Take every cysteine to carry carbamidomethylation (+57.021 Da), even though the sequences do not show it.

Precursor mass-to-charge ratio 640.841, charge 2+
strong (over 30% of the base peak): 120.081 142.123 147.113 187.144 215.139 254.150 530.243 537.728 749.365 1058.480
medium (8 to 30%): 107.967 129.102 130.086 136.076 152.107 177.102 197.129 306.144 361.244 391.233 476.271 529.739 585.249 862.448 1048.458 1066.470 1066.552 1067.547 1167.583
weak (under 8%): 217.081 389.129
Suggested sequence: ITGFLGSEDTIK
Probability correct: 99%
Runners-up: -
Formula: C57H93N13O20 | Bond coverage: 7 of 11 | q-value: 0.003 | Protein: S-acyl fatty acid synthase thioesterase, medium chain (Olah, P08635) | Position in protein: 204-215 | Organism: Rattus norvegicus | Measured neutral mass: 1279.667 Da | Order not fixed by the main ion series: G3-F4, G6-E8, T10-I11
Matched peaks:
y(1) 147.113
y(3) 361.244
y(4) 476.271
y(7) 749.365
y(8) 862.448
y(11) 1167.583
b(2) 215.139
y(1)-18 129.102
y(1)-17 130.086
b(2)-18 197.129
b(3)-18 254.150
a(2) 187.144
internal SE 217.081
internal TGF 306.144
internal GSED 389.129
F immonium 120.081

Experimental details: The origin of the sample is Rattus norvegicus. Recorded for this sample: method: nanoLC-MS/MS, data-dependent acquisition, label-free. Digestion of the proteins employed trypsin.